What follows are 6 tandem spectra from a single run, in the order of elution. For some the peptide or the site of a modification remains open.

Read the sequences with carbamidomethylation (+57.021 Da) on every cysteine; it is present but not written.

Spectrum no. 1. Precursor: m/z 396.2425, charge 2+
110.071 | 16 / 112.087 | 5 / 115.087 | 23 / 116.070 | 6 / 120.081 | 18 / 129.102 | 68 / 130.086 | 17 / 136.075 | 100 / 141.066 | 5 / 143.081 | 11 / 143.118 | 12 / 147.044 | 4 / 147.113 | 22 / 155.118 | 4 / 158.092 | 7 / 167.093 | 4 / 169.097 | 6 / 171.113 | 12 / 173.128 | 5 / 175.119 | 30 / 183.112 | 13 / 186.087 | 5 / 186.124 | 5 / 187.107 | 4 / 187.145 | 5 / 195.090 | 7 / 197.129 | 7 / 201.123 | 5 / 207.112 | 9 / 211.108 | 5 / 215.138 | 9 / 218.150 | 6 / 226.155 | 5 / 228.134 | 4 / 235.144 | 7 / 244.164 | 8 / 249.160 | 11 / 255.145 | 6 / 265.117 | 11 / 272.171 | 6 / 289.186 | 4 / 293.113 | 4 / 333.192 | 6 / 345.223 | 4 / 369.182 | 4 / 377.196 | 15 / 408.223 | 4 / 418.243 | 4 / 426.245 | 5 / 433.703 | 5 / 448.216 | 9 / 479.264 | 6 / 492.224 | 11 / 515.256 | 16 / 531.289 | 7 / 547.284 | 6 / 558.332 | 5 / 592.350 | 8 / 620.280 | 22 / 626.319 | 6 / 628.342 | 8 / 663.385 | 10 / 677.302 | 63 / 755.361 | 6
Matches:
#1 KAIANFK	strong, 85%
#2 something unlisted	very weak, 15%
Peak identities:
- imm(F), 120.081
- y1-18, 129.102
- y1-17, 130.086
- y1, 147.113
- b2-17, 183.112
- y3, 408.223
- y4, 479.264
- y5, 592.350
- b6-17, 628.342
- y6, 663.385

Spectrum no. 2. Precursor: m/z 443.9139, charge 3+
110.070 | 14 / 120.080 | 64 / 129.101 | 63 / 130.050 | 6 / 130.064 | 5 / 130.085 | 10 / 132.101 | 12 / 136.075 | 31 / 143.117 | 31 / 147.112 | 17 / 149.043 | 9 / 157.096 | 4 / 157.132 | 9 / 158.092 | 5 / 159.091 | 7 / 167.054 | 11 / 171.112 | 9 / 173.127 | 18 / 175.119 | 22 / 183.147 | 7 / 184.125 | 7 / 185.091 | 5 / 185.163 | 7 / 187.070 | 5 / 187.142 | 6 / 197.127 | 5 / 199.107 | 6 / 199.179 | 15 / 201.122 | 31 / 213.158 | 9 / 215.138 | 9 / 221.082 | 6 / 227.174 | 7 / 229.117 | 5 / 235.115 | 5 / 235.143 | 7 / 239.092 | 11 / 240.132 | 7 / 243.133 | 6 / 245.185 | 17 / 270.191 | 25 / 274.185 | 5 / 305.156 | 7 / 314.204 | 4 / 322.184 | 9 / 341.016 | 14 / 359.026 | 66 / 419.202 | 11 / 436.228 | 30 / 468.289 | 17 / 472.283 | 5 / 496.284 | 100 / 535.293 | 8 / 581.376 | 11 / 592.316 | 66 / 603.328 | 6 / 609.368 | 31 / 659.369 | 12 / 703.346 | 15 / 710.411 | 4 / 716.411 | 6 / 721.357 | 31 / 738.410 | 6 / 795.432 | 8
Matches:
#1 RLPELEGVNFR	very strong, 99%
Peak identities:
- imm(F), 120.080
- int. GV-28, 129.101
- int. GV, 157.096
- y1-17, 158.092
- y1, 175.119
- b3^2, 184.125
- int. EG, 187.070
- int. EL-28, 215.138
- b4-17^2, 240.132
- int. EL, 243.133
- b2, 270.191
- y2-17, 305.156
- y2, 322.184
- y3-17, 419.202
- y3, 436.228
- a4, 468.289
- b4, 496.284
- y4, 535.293
- a5, 581.376
- y5, 592.316
- b5, 609.368
- y6-18, 703.346
- a6, 710.411
- y6, 721.357
- b6, 738.410
- b7, 795.432

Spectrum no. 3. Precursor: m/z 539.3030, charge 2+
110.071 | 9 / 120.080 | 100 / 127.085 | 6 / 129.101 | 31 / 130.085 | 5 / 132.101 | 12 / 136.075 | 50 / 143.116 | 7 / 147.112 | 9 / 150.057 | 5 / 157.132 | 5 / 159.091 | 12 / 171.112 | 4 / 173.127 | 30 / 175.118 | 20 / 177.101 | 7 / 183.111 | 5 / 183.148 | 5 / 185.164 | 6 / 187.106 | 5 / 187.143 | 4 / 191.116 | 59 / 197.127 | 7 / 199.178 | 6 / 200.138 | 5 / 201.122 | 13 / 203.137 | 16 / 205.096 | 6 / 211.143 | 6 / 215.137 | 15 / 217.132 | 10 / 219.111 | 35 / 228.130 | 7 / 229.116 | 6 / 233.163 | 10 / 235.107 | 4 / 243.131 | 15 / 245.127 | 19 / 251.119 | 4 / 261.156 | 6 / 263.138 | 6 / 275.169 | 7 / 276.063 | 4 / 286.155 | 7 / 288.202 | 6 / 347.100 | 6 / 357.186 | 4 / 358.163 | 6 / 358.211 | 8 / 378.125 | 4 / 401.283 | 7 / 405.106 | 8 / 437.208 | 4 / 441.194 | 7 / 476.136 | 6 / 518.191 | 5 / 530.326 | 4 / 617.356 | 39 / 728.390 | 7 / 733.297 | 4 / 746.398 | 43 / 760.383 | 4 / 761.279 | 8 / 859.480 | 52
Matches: unknown

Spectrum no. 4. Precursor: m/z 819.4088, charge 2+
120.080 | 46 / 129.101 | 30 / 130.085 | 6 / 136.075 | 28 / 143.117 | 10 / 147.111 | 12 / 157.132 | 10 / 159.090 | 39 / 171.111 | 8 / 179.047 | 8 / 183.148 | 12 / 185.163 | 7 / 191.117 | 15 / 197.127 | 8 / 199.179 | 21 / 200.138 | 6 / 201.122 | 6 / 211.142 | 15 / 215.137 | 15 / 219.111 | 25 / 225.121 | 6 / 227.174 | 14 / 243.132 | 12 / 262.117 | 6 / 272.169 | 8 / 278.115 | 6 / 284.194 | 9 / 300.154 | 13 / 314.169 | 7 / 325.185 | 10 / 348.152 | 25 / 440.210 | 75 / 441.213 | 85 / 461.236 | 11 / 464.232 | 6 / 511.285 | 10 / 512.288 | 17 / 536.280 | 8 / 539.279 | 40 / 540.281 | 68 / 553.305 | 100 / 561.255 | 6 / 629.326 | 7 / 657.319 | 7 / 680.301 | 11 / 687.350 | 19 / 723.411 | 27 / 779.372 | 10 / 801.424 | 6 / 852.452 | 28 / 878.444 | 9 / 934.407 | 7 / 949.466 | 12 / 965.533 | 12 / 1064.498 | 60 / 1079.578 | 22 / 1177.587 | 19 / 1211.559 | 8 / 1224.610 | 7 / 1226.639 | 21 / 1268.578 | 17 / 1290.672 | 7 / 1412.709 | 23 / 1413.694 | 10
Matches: no reliable match

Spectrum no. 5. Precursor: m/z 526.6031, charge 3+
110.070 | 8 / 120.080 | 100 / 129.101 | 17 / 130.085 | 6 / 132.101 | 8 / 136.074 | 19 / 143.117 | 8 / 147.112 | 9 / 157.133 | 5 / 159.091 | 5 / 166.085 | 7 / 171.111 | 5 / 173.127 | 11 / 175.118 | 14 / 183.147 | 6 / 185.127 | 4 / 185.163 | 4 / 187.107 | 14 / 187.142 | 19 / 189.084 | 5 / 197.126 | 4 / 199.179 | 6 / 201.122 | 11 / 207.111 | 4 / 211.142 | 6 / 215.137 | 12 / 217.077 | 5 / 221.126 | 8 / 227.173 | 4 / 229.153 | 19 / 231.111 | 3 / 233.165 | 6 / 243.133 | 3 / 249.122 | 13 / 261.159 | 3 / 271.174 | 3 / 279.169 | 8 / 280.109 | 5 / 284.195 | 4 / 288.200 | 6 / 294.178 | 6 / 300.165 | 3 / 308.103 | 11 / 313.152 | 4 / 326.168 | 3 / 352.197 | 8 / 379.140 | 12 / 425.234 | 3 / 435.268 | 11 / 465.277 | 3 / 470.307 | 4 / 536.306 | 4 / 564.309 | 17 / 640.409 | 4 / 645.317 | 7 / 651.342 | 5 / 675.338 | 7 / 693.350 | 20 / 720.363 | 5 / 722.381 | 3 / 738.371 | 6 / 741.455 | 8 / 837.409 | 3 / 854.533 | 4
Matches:
#1 ITHLADSFEEFIR	very strong, 99%
Peak identities:
- imm(H), 110.070
- imm(F), 120.080
- int. LA-28, 157.133
- y1, 175.118
- int. LA, 185.127
- a2, 187.142
- b2-18, 197.126
- b2, 215.137
- int. FI-28, 233.165
- int. FI, 261.159
- y2-17, 271.174
- y2, 288.200
- b3, 352.197
- y3, 435.268
- b4, 465.277
- y4, 564.309
- b6, 651.342
- y5-18, 675.338
- y5, 693.350
- b7-18, 720.363
- b7, 738.371

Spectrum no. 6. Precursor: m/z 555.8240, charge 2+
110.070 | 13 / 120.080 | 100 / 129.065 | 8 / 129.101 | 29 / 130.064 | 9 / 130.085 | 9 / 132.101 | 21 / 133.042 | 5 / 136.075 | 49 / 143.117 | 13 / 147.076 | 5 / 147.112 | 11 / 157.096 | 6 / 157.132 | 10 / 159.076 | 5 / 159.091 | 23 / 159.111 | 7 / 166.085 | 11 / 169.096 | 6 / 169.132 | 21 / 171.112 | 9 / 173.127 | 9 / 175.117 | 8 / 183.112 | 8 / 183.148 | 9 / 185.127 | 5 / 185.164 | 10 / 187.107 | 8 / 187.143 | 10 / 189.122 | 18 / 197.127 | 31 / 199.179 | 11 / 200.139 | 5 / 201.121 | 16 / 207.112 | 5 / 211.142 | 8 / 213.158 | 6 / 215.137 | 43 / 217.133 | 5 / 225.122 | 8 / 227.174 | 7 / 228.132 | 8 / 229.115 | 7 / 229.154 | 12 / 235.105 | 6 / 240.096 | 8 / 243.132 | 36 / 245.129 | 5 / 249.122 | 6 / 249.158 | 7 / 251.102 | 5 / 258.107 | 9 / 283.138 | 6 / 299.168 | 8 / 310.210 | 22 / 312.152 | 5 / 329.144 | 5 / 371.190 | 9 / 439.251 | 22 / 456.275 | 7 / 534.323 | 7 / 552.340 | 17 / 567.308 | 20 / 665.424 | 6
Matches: no reliable match

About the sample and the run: The sample: organism: human gut metagenome; material: feces (ex vivo cultured gut microbiota). enzyme=trypsin. MS/MS on Orbitrap Exploris 480, fragmentation by HCD.